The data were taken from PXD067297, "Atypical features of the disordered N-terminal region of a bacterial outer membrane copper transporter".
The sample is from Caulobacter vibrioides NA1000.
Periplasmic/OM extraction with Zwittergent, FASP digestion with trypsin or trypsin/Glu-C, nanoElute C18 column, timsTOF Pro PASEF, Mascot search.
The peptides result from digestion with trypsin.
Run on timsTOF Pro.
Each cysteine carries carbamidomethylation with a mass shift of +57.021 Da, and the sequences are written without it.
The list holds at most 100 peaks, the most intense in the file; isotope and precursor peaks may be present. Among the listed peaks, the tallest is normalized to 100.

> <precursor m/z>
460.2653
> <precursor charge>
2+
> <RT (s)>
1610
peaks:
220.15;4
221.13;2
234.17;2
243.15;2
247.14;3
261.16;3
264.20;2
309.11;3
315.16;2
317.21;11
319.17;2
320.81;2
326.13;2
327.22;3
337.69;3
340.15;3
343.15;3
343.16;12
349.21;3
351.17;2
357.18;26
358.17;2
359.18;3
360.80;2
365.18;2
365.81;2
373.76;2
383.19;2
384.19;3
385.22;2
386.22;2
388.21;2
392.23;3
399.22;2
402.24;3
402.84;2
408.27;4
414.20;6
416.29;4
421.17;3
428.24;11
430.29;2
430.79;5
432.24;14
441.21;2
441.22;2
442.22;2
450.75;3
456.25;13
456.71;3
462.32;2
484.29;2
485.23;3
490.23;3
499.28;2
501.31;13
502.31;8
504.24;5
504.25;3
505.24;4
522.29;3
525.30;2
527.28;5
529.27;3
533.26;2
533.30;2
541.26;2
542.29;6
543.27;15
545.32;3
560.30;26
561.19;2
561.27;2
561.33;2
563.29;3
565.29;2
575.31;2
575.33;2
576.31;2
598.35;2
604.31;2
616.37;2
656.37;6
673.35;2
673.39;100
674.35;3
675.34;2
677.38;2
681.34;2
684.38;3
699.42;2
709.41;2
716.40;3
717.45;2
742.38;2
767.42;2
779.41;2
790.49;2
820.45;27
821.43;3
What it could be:
* VFIQDVAK (0.99)
Precursor error: -1.5 ppm
Share of listed intensity explained: 54%
Bonds covered: 5 of 7
Protein match: Type II secretion pathway protein D (pulD, A0A0H3C3Y1)
Location: 46-53
Organism: Caulobacter vibrioides
Neutral mass: 918.516 Da
Order not shown by the fragments: V6-K8
Interpreted peaks:
b2 247.14
internal FI 261.16
y3 317.21
internal QDV 343.16
internal IQD 357.18
internal QDVA 414.20
y4 432.24
internal IQDV 456.25
y5-H2O 542.29
y5-NH3 543.27
y5 560.30
y6-NH3 656.37
y6 673.39
b6-H2O 684.38
y7 820.45